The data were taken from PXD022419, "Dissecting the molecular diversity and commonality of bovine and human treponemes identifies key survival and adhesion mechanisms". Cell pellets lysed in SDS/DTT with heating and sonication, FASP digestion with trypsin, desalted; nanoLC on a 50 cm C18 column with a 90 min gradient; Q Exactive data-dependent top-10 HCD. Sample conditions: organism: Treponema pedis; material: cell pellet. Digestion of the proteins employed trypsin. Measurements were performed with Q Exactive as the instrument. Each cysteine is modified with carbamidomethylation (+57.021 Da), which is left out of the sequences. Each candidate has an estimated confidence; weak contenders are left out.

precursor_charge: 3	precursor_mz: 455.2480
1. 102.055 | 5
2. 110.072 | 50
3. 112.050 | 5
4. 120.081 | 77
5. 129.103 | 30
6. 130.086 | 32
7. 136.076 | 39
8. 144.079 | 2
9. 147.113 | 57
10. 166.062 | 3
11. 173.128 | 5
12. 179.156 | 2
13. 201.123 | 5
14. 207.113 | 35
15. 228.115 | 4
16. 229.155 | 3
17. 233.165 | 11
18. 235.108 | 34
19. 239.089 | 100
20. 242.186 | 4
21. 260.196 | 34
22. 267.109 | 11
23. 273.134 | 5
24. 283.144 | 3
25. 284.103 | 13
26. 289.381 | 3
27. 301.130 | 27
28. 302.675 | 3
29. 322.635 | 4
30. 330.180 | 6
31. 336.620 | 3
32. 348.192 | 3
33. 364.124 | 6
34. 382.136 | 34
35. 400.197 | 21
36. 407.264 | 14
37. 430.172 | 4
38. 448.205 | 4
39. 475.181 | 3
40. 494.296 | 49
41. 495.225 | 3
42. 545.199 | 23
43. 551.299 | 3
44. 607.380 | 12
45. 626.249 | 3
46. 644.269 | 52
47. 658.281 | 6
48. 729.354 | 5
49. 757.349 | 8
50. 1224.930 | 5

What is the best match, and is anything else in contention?
VYHEDLLSFIK 99%

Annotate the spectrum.
120.081 is Imm-F | 147.113 is y1+ | 644.269 is b5+ | 110.072 is Imm-H | 494.296 is y4+ | 136.076 is Imm-Y | 207.113 is int SF-CO | 260.196 is y2+ | 382.136 is int HED | 235.108 is int SF | 130.086 is y1-NH3+ | 129.103 is y1-H2O+ | 301.130 is int YH | 545.199 is int YHED | 400.197 is b3+ | 407.264 is y3+ | 607.380 is y5+ | 267.109 is int HE | 757.349 is b6+ | 364.124 is int HED-H2O | 330.180 is int LSF-H2O | 273.134 is int YH-CO | 729.354 is a6+ | 102.055 is Imm-E | 173.128 is int LS-CO | 201.123 is int LS | 322.635 is b5++ | 242.186 is y2-H2O+ | 430.172 is int YHE | 348.192 is int LSF | 626.249 is b5-H2O+ | 551.299 is y9++

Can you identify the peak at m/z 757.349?
Ion b6+ is the peak at m/z 757.349: the first 6 residues (VYHEDL), charge 1+.

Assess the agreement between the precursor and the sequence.
theoretical_mz=455.2467; error=+2.8 ppm.